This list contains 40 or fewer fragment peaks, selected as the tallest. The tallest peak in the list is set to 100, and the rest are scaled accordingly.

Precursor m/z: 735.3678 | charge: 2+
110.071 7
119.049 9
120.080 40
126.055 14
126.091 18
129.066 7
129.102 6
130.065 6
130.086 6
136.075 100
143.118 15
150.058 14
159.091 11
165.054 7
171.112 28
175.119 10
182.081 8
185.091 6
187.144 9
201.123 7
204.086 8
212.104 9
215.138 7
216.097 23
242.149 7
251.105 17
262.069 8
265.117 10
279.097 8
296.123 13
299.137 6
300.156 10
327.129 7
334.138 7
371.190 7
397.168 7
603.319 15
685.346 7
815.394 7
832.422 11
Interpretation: VALDATNFLQTNY
Confidence: 99%
Alternatives: -
Chemical formula: C66H100N16O22 | Monoisotopic mass: 1468.7198 Da | Precursor error: +0.8 ppm | Explained intensity: 56% | Bonds covered: 6 of 12 | Source protein: Apolipophorins (apolpp, Q9V496) | Species: Drosophila melanogaster | Observed mass: 1468.721 Da
Labelled peaks: 120.08 [immonium F], 136.08 [immonium Y], 143.12 [a2], 171.11 [b2], 182.08 [y1], 216.10 [int TN], 242.15 [int LQ], 279.10 [y2-NH3], 296.12 [y2], 300.16 [int ALD], 371.19 [int ALDA], 397.17 [y3], 685.35 [b7], 815.39 [b8-NH3], 832.42 [b8]

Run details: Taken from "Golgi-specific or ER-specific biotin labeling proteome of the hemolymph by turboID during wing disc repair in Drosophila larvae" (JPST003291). Source organism: Drosophila melanogaster. Sample details: material: larval hemolymph; genotype: fat body Mgat2-V5-TurboID (Golgi-targeted); treatment: wing disc ablation. Peptides were generated by digestion with trypsin. The fragmentation method was HCD, and the measurements were made on Q Exactive.